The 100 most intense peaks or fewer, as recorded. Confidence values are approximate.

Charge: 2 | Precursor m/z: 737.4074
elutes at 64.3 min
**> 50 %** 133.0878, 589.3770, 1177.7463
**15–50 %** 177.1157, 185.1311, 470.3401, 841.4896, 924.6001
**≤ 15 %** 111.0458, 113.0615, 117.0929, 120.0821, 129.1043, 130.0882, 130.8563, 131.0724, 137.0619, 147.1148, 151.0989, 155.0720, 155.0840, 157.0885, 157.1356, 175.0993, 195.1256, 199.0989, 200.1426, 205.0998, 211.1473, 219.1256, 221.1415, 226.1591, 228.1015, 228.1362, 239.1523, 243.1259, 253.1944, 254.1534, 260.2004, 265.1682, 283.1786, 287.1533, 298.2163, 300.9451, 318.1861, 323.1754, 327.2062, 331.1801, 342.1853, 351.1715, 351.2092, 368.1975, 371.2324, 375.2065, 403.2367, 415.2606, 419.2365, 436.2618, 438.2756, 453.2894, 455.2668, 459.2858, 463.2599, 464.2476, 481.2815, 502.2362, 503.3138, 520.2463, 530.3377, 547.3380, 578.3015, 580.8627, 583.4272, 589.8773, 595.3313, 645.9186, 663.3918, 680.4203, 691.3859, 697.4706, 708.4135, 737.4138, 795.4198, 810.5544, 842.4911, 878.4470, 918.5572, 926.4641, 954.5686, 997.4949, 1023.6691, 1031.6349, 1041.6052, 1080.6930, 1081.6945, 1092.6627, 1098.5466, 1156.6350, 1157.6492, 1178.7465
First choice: GFLDSIPVDEILR, probability 0.55 / none of these, probability 0.45
Observed mass: 1472.800 Da
Annotated peaks: 841.4896 -> y7; 842.4911 -> y7+i; 737.4138 -> prec^2; 205.0998 -> b2; 1156.6350 -> y10; 120.0821 -> immonium F; 1041.6052 -> y9; 520.2463 -> b5; 926.4641 -> b9-H2O; 954.5686 -> y8; 530.3377 -> y4; 318.1861 -> b3; 502.2362 -> b5-H2O

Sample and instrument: Protease for the digest: trypsin. Spectra were acquired by HCD fragmentation; the instrument was Q Exactive HF-X.